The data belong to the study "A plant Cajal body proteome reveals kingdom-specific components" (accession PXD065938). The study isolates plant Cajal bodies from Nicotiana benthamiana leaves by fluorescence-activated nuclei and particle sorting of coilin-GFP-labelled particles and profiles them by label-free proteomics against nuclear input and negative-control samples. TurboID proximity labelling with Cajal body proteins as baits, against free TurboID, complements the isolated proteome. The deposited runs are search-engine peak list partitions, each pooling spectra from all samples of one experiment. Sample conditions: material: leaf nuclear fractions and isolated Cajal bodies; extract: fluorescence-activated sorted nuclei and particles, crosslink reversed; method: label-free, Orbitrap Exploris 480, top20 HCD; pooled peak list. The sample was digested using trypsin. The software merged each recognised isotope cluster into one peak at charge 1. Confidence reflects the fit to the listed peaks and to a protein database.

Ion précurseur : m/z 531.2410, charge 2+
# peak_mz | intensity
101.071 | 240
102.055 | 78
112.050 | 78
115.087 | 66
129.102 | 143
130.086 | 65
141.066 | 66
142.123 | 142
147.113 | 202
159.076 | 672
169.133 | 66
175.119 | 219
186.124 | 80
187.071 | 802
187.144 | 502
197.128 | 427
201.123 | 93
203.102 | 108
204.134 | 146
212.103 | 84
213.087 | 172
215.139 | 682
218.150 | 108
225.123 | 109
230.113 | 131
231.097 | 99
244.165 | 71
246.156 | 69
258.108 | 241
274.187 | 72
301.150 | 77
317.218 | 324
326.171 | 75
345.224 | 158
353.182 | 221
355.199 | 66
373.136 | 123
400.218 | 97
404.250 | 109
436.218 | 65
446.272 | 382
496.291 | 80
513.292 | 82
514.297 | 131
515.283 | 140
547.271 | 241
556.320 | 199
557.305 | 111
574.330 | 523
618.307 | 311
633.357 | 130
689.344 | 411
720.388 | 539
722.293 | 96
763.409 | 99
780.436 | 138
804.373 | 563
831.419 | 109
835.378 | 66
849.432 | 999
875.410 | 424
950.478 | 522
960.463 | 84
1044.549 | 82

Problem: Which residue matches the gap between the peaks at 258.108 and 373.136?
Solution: Peak-to-peak difference 115.028; matches aspartate (D), residue mass 115.027.

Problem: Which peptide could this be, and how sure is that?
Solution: DAADAAAEEAK [high]

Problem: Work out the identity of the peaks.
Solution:
mz,ion
102.055,imm(E)
129.102,y1-H2O
130.086,y1-NH3
147.113,y1
159.076,a2
187.071,b2
201.123,y2-NH3
218.150,y2
230.113,a3
258.108,b3
373.136,b4
547.271,y5
618.307,y6
689.344,y7
804.373,y8
875.410,y9